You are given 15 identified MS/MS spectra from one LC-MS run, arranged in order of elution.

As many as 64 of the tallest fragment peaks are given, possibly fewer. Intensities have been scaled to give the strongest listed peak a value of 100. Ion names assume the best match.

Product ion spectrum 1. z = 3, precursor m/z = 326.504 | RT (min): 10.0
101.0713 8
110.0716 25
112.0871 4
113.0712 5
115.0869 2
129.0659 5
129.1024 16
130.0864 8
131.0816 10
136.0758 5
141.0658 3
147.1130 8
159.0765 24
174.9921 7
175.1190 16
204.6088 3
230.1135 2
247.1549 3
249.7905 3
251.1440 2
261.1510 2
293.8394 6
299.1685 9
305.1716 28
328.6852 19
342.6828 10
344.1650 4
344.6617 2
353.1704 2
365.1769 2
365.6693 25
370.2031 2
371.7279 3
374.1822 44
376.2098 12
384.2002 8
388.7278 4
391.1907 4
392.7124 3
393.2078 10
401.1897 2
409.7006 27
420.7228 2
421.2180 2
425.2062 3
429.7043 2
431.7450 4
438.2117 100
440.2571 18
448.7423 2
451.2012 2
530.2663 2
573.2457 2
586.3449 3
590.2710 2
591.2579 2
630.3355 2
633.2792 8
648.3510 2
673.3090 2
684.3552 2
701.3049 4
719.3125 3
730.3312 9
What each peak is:
- y(1), 147.1130
- y(6)^2, 420.7228
- b(3)^2, 204.6088
- b(4)^2, 261.1510
- b(5), 684.3552
- b(5)^2, 342.6828
- y(1)-H2O, 129.1024
- y(1)-NH3, 130.0864
- y(6)-CH4SO^2, 388.7278
- p-CH4SO^3, 305.1716
- H immonium, 110.0716
- R-NH3 immonium, 112.0871
- Y immonium, 136.0758
Best candidate: HNRLYM(+15.99)K
Match probability: 90%
Bonds covered: 5 of 6; Observed mass: 976.490 Da

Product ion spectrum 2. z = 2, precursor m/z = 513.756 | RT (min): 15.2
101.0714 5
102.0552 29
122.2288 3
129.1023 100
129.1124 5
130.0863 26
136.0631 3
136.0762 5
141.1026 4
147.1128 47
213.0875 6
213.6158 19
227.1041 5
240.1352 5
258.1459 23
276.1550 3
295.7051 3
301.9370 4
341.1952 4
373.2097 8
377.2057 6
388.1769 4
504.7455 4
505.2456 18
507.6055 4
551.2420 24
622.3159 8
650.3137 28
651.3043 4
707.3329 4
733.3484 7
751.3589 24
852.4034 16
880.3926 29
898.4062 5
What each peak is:
- y(1), 147.1128
- y(2), 276.1550
- y(3), 377.2057
- b(3), 388.1769
- b(4), 551.2420
- b(5), 650.3137
- b(6), 751.3589
- b(7), 880.3926
- y(1)-H2O, 129.1023
- y(1)-NH3, 130.0863
- y(2)-H2O, 258.1459
- y(5)-NH3, 622.3159
- y(7)-H2O, 852.4034
- b(6)-H2O, 733.3484
- a(1), 129.1124
- p-H2O^2, 504.7455
- p-NH3^2, 505.2456
- Q immonium, 101.0714
- E immonium, 102.0552
- Y immonium, 136.0762
Best candidate: RCQYVTEK
Match probability: 98%
Bonds covered: 5 of 7; Observed mass: 1025.497 Da

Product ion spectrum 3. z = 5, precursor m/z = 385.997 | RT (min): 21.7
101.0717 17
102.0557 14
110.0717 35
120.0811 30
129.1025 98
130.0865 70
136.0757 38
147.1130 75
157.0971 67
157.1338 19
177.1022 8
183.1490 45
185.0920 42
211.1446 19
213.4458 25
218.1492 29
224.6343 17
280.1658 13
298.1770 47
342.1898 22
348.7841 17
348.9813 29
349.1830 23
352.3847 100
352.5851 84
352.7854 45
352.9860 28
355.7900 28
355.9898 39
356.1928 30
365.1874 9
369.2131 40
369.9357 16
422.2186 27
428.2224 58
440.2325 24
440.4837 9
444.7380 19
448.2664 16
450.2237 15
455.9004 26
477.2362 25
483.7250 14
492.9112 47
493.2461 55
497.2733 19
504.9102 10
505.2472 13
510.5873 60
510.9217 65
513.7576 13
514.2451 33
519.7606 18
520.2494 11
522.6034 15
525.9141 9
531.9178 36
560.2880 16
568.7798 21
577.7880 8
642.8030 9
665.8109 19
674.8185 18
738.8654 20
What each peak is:
- y(1), 147.1130
- y(2), 218.1492
- y(7)^2, 448.2664
- y(8)^3, 342.1898
- y(10)^3, 428.2224
- y(11)^3, 477.2362
- b(2), 185.0920
- b(3), 298.1770
- b(4), 369.2131
- b(5), 497.2733
- y(1)-H2O, 129.1025
- y(1)-NH3, 130.0865
- b(3)-H2O, 280.1658
- a(2), 157.0971
- Q immonium, 101.0717
- E immonium, 102.0557
- H immonium, 110.0717
Best candidate: SPLAQM(+15.99)EEERREHVAK
Match probability: 99%
Bonds covered: 9 of 15; Observed mass: 1924.949 Da

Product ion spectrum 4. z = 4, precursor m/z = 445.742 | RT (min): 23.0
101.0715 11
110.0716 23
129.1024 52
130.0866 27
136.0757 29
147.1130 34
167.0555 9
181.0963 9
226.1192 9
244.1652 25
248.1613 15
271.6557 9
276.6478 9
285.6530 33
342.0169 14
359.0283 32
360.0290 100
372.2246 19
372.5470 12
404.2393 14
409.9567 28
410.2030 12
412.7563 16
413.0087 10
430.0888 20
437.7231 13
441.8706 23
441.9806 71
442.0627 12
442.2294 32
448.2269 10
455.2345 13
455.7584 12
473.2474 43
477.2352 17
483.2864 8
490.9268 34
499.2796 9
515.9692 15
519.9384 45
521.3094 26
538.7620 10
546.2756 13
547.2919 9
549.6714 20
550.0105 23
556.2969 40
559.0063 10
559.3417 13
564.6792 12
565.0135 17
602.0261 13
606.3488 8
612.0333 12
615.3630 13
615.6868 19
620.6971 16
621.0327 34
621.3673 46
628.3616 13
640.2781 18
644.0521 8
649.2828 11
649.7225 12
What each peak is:
- y(1), 147.1130
- y(2), 244.1652
- y(9)^2, 455.7584
- y(10)^2, 499.2796
- y(11)^2, 556.2969
- b(5), 473.2474
- b(6)^2, 285.6530
- y(1)-H2O, 129.1024
- y(1)-NH3, 130.0866
- y(11)-H2O^2, 547.2919
- b(5)-H2O, 455.2345
- b(6)-H2O^2, 276.6478
Best candidate: GRTASPVNSPARGTPSPK
Match probability: 90%
Bonds covered: 7 of 17; Observed mass: 1778.939 Da

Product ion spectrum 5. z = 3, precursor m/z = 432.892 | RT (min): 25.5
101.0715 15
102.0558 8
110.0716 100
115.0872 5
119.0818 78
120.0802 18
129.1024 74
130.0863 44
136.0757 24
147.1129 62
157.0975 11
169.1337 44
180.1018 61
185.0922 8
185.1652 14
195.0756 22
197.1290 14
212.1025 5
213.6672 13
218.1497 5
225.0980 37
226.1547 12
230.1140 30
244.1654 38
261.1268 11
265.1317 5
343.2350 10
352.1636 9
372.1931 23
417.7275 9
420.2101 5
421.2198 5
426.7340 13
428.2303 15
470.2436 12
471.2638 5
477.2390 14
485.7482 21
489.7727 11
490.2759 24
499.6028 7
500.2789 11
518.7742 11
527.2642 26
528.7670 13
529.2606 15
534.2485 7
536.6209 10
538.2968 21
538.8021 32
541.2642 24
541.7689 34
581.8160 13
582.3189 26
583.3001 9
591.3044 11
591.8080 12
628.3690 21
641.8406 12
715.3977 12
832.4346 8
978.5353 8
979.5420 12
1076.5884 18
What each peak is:
- y(1), 147.1129
- y(3), 343.2350
- y(6), 628.3690
- y(7), 715.3977
- y(8)^2, 426.7340
- y(9)^2, 470.2436
- y(10)^2, 518.7742
- b(2), 261.1268
- y(1)-H2O, 129.1024
- y(1)-NH3, 130.0863
- y(8)-H2O^2, 417.7275
- b(2)-CH4SO, 197.1290
- H immonium, 110.0716
Best candidate: LM(+15.99)PSHSPSTPVK
Match probability: 95%
Also possible: LM(+15.99)PSHSPSTVPK (prob. 5%)
Bonds covered: 7 of 11; Observed mass: 1295.654 Da

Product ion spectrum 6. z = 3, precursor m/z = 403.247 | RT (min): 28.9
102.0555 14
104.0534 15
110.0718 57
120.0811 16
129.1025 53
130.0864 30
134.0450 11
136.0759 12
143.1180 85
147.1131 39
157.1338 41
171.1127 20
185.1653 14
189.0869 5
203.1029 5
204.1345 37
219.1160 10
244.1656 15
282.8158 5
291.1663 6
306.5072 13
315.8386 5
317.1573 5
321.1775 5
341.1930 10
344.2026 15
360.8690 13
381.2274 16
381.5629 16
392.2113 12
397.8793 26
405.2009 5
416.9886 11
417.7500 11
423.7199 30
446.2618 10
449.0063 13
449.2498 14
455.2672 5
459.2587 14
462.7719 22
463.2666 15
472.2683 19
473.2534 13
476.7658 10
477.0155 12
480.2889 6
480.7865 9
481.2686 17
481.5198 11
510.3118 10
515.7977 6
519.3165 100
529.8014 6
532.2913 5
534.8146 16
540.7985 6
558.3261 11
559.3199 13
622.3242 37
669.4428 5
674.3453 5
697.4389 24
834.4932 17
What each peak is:
- y(1), 147.1131
- y(2), 204.1345
- y(3), 341.1930
- y(9)^2, 462.7719
- y(10)^2, 519.3165
- b(2), 171.1127
- b(7), 697.4389
- y(1)-H2O, 129.1025
- y(1)-NH3, 130.0864
- y(10)-H2O^2, 510.3118
- a(2), 143.1180
- a(7), 669.4428
- H immonium, 110.0718
Best candidate: AVLLRSGGLHGK
Match probability: 99%
Bonds covered: 6 of 11; Observed mass: 1206.719 Da

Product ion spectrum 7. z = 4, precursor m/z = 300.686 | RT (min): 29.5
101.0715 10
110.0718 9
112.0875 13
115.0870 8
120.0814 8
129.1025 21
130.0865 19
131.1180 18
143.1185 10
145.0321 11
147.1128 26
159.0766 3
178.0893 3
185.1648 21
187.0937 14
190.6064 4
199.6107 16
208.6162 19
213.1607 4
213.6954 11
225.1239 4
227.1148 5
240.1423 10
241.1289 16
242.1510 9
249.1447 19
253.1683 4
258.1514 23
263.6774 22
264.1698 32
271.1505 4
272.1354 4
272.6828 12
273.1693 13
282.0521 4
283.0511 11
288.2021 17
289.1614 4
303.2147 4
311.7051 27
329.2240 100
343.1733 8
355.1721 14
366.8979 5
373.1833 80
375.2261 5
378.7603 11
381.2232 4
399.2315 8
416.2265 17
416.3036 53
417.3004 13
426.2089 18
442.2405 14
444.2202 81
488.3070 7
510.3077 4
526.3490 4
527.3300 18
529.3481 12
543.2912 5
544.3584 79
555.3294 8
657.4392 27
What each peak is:
- y(1), 147.1128
- y(2), 303.2147
- y(3), 416.3036
- y(4), 544.3584
- y(4)^2, 272.6828
- y(5), 657.4392
- y(5)^2, 329.2240
- y(6)^2, 378.7603
- y(9)^3, 366.8979
- b(3), 373.1833
- b(3)^2, 187.0937
- b(4), 444.2202
- b(5), 543.2912
- y(1)-H2O, 129.1025
- y(1)-NH3, 130.0865
- y(4)-H2O, 526.3490
- y(4)-NH3, 527.3300
- y(4)-NH3^2, 264.1698
- b(2)-H2O, 240.1423
- b(2)-NH3, 241.1289
- b(3)-H2O, 355.1721
- b(3)-H2O^2, 178.0893
- b(4)-H2O, 426.2089
- a(4), 416.2265
- internal-VL-CO, 185.1648
- internal-VL, 213.1607
- internal-LQ, 242.1510
- internal-RD, 272.1354
- internal-RDA, 343.1733
- internal-RDAV, 442.2405
- Q immonium, 101.0715
- R-NH3 immonium, 112.0875
Best candidate: TRDAVLQLRK
Match probability: 99%
Bonds covered: 8 of 9; Observed mass: 1198.715 Da

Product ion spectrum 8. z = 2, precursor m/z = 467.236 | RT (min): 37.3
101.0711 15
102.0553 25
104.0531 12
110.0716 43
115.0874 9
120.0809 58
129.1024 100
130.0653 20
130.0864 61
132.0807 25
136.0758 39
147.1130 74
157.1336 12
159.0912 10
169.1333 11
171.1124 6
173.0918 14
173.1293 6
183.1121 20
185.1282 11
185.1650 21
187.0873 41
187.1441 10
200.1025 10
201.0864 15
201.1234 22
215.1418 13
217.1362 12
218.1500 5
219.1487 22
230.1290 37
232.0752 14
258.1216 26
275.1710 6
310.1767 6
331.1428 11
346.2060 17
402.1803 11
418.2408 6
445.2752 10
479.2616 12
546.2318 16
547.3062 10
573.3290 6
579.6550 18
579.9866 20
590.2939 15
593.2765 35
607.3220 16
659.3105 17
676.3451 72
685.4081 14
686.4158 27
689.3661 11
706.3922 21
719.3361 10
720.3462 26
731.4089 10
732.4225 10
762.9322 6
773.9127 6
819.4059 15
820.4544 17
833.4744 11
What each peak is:
- y(1), 147.1130
- y(2), 275.1710
- y(3), 346.2060
- y(4), 445.2752
- y(5), 573.3290
- y(6), 676.3451
- b(2), 258.1216
- y(1)-H2O, 129.1024
- y(1)-NH3, 130.0864
- y(6)-NH3, 659.3105
- a(2), 230.1290
- internal-CQV, 331.1428
- internal-CQVA, 402.1803
- Q immonium, 101.0711
- W immonium, 159.0912
Best candidate: AWCQVAQK
Match probability: 99%
Bonds covered: 6 of 7; Observed mass: 932.457 Da

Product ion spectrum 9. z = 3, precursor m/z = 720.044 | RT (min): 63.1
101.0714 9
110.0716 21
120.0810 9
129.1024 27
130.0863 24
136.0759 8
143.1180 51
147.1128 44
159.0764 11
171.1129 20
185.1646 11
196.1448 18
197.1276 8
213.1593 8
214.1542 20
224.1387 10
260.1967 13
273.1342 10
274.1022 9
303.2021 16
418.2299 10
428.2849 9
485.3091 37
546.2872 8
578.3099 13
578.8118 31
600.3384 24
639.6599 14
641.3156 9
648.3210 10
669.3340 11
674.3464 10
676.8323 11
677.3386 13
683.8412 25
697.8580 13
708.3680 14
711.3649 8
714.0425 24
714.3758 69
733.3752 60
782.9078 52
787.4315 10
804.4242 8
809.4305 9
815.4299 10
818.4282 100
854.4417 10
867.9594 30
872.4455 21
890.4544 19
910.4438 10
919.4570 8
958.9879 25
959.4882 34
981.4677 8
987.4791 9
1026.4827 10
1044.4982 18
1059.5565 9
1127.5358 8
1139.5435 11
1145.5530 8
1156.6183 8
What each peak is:
- y(1), 147.1128
- y(3), 303.2021
- y(4), 418.2299
- y(5), 546.2872
- y(6), 674.3464
- y(7), 787.4315
- y(16)^2, 890.4544
- y(17)^2, 958.9879
- y(17)^3, 639.6599
- y(1)-H2O, 129.1024
- y(1)-NH3, 130.0863
- b(2)-H2O, 224.1387
- b(12)-H2O^2, 677.3386
- b(16)-H2O^2, 919.4570
- a(1), 101.0714
- a(2), 214.1542
- p-H2O^3, 714.0425
- H immonium, 110.0716
- Y immonium, 136.0759
- y(17)^2 M+1, 959.4882
Best candidate: QIHAVRYLECSALQQDGVK
Match probability: 90%
Bonds covered: 8 of 18; Observed mass: 2157.110 Da
Probably co-isolated: GIIDSTHTEQRQVVAVTGDGTNDGPALK (4+), giving b(2) 171.1129, y(2) 260.1967, y(4) 428.2849, y(5) 485.3091, y(6) 600.3384, y(7) 714.3758, y(8) 815.4299, y(9) 872.4455, y(10) 987.4791, y(11) 1044.4982

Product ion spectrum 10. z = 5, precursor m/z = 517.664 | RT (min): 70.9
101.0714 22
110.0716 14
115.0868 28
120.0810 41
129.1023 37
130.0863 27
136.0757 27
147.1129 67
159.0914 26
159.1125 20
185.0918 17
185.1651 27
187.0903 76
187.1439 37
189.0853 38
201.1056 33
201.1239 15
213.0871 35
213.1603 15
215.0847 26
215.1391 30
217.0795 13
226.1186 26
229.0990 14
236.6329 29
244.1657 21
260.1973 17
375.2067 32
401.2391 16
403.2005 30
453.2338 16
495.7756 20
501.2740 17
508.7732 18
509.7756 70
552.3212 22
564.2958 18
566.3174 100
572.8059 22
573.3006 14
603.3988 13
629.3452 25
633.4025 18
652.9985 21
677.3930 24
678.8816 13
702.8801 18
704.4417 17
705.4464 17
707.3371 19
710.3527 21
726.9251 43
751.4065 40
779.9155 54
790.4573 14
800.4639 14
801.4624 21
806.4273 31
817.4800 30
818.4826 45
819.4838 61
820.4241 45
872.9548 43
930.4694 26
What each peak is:
- y(1), 147.1129
- y(9)^2, 572.8059
- y(10)^2, 629.3452
- y(11)^2, 702.8801
- y(12)^2, 751.4065
- y(12)^3, 501.2740
- y(13)^2, 779.9155
- y(14)^2, 872.9548
- y(15)^2, 930.4694
- y(16)^3, 652.9985
- b(2), 213.1603
- b(4), 403.2005
- y(1)-H2O, 129.1023
- y(1)-NH3, 130.0863
- a(2), 185.1651
- a(4), 375.2067
- Q immonium, 101.0714
- H immonium, 110.0716
- F immonium, 120.0810
- Y immonium, 136.0757
- W immonium, 159.0914
Best candidate: LVCSPQPDWGPFLAQHRGERYK
Match probability: 99%
Bonds covered: 11 of 21; Observed mass: 2583.284 Da

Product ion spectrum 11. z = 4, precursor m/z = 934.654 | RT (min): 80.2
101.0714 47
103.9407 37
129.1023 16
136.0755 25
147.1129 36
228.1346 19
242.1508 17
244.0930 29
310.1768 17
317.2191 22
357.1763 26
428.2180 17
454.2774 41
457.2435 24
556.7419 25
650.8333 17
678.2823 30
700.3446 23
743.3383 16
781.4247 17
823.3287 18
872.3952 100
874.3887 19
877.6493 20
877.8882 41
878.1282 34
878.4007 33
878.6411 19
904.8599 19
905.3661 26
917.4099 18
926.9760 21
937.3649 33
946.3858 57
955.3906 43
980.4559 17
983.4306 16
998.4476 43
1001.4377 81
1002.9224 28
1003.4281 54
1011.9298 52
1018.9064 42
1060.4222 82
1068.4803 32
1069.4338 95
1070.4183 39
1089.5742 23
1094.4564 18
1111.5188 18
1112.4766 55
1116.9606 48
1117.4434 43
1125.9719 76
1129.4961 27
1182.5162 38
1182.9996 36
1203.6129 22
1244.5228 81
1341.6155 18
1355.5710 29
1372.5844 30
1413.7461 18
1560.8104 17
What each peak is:
- y(1), 147.1129
- y(3), 317.2191
- y(4), 454.2774
- y(6), 700.3446
- y(8), 872.3952
- y(10), 1129.4961
- y(11), 1244.5228
- y(12), 1372.5844
- y(13)^2, 743.3383
- b(8), 1001.4377
- b(16)^2, 937.3649
- b(17)^2, 1018.9064
- b(18)^2, 1069.4338
- b(19)^2, 1125.9719
- b(20)^2, 1182.5162
- y(1)-H2O, 129.1023
- y(10)-NH3, 1112.4766
- y(10)-NH3^2, 556.7419
- y(12)-NH3, 1355.5710
- y(12)-NH3^2, 678.2823
- y(17)-H2O^2, 980.4559
- b(8)-H2O, 983.4306
- b(18)-H2O^2, 1060.4222
- b(19)-H2O^2, 1116.9606
- b(19)-NH3^2, 1117.4434
- internal-LQ, 242.1508
- internal-QD, 244.0930
- Q immonium, 101.0714
- Y immonium, 136.0755
Best candidate: (+42.01)-ADPRQEFDTM(+15.99)EDHAGDYTLLQDQEGDMDHGLK
Match probability: 90%
Bonds covered: 13 of 31; Observed mass: 3734.587 Da
Probably co-isolated: NLEAVETLGSTSTICSDK (2+), giving b(2) 228.1346, b(3) 357.1763, b(4) 428.2180, y(10) 998.4476, y(13) 1341.6155

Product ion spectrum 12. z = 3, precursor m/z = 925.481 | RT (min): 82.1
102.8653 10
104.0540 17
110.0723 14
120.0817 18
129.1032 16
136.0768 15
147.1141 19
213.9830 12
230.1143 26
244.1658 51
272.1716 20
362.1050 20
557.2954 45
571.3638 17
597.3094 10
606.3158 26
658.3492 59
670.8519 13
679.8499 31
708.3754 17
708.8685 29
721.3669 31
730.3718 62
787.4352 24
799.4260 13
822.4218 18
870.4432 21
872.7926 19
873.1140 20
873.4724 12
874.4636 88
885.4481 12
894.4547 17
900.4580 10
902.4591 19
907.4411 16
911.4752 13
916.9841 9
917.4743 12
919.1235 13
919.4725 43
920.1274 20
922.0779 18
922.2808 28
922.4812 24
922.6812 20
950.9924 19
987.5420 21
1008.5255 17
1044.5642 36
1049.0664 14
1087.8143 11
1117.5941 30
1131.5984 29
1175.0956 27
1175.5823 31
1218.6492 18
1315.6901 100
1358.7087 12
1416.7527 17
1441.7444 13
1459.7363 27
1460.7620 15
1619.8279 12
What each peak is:
- y(2), 272.1716
- y(5), 571.3638
- y(7), 787.4352
- y(8), 874.4636
- y(9), 987.5420
- y(10), 1044.5642
- y(11), 1131.5984
- y(12), 1218.6492
- y(13), 1315.6901
- y(13)^2, 658.3492
- y(14), 1416.7527
- y(14)^2, 708.8685
- y(19)^2, 1049.0664
- y(20)^2, 1117.5941
- y(21)^2, 1175.0956
- y(24)^3, 872.7926
- b(11)^2, 606.3158
- b(12), 1358.7087
- b(12)^2, 679.8499
- b(13), 1459.7363
- b(13)^2, 730.3718
- b(15)^2, 822.4218
- b(17)^2, 894.4547
- b(18)^2, 950.9924
- y(11)-H2O^2, 557.2954
- b(11)-H2O^2, 597.3094
- b(12)-H2O^2, 670.8519
- b(13)-H2O, 1441.7444
- b(13)-H2O^2, 721.3669
- b(17)-H2O^2, 885.4481
- p-H2O^3, 919.4725
- H immonium, 110.0723
- F immonium, 120.0817
- Y immonium, 136.0768
Best candidate: ASGPIDHYRITFTPSSGISSEVTVPR
Match probability: 99%
Bonds covered: 15 of 25; Observed mass: 2773.421 Da

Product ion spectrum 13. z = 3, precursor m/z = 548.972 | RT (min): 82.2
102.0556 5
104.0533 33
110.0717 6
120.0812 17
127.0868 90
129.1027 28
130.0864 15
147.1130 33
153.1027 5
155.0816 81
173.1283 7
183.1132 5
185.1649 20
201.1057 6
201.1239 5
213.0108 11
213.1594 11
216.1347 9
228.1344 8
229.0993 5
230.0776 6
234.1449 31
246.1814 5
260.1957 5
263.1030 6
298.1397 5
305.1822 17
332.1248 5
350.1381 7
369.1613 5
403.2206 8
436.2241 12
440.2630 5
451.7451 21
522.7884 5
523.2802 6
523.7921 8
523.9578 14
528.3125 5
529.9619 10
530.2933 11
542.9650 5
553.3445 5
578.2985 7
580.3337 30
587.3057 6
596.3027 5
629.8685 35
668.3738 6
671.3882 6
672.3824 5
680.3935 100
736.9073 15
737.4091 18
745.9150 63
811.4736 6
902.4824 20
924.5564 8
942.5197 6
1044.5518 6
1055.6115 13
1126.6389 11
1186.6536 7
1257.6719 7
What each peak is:
- y(1), 147.1130
- y(2), 234.1449
- y(3), 305.1822
- y(4), 436.2241
- y(9)^2, 523.7921
- y(10)^2, 580.3337
- y(11)^2, 629.8685
- y(12)^2, 680.3935
- y(13)^2, 745.9150
- y(14)^3, 529.9619
- b(2), 155.0816
- y(1)-H2O, 129.1027
- y(1)-NH3, 130.0864
- y(2)-H2O, 216.1347
- y(12)-H2O^2, 671.3882
- y(13)-H2O^2, 736.9073
- b(4)-H2O, 369.1613
- b(7)-H2O, 737.4091
- a(2), 127.0868
- p-H2O^3, 542.9650
- internal-TV-CO, 173.1283
- internal-TV-H2O, 183.1132
- internal-PM-CO, 201.1057
- internal-TV, 201.1239
- internal-LN, 228.1344
- internal-PM, 229.0993
- M immonium, 104.0533
- y(14)^3 M+1, 530.2933
Best candidate: GPMTVLRLNNLMASK
Match probability: 99%
Bonds covered: 10 of 14; Observed mass: 1643.894 Da
Probably co-isolated: IVFDSIDNLEAAPHDIGHVK (4+), giving b(2) 213.1594, y(2) 246.1814, y(4) 440.2630, y(5) 553.3445, y(6) 668.3738, y(8) 902.4824

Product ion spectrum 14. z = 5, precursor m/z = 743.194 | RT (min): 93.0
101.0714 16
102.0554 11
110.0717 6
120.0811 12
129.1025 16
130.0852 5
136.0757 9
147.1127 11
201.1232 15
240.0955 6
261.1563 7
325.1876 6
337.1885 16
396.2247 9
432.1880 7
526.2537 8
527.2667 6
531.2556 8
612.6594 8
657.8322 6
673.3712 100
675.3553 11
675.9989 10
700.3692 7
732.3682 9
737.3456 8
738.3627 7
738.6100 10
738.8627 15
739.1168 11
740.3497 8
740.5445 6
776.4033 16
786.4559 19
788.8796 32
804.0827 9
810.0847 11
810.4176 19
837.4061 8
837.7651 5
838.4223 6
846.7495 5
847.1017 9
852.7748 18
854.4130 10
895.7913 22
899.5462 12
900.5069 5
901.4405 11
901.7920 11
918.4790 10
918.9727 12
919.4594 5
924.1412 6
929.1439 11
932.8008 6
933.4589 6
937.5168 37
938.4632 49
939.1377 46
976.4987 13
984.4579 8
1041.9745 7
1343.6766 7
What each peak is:
- y(1), 147.1127
- y(6), 673.3712
- y(6)^2, 337.1885
- y(7), 786.4559
- y(8), 899.5462
- b(6), 737.3456
- b(11)^2, 657.8322
- b(13)^2, 788.8796
- b(13)^3, 526.2537
- b(14)^2, 837.4061
- b(20)^3, 776.4033
- b(21)^3, 810.0847
- b(22)^3, 852.7748
- b(23)^3, 895.7913
- b(24)^3, 938.4632
- y(1)-H2O, 129.1025
- y(1)-NH3, 130.0852
- a(2), 201.1232
- internal-IPN, 325.1876
- internal-PNLA, 396.2247
- internal-PNLAM, 527.2667
- Q immonium, 101.0714
- E immonium, 102.0554
- H immonium, 110.0717
- F immonium, 120.0811
- b(21)^3 M+1, 810.4176
Best candidate: DIEEHLQRVGHFDPVTRSPLTQEQLIPNLAMK
Match probability: 90%
Bonds covered: 12 of 31; Observed mass: 3710.934 Da

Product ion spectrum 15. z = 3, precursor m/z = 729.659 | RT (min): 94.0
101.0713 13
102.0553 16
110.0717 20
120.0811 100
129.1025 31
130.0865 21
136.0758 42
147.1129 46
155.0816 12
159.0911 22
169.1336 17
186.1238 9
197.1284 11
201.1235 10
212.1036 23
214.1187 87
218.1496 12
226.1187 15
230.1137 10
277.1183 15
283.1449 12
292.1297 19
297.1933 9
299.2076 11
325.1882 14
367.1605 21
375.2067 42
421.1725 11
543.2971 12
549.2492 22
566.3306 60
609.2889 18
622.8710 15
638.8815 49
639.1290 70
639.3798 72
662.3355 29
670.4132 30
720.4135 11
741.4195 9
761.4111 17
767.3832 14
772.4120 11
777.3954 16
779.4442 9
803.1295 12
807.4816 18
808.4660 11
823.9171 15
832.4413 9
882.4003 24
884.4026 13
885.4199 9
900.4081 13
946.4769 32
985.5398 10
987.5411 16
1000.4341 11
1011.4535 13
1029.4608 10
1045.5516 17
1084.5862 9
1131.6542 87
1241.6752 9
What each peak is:
- y(1), 147.1129
- y(3), 375.2067
- y(6), 767.3832
- y(7), 882.4003
- y(8), 1011.4535
- b(3), 292.1297
- b(4), 421.1725
- b(9), 900.4081
- b(10), 1029.4608
- y(1)-H2O, 129.1025
- y(1)-NH3, 130.0865
- internal-PPGD, 367.1605
- internal-PPGDIE, 609.2889
- Q immonium, 101.0713
- E immonium, 102.0553
- F immonium, 120.0811
- Y immonium, 136.0758
Best candidate: SGFEPPGDIEFEDYTQPMK
Match probability: 99%
Bonds covered: 9 of 18; Observed mass: 2185.955 Da

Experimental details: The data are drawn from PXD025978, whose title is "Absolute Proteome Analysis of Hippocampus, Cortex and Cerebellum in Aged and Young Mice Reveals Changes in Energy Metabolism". Organism: Mus musculus. Digestion enzyme: trypsin. The instrument in this experiment was Q Exactive HF; ions were fragmented by HCD.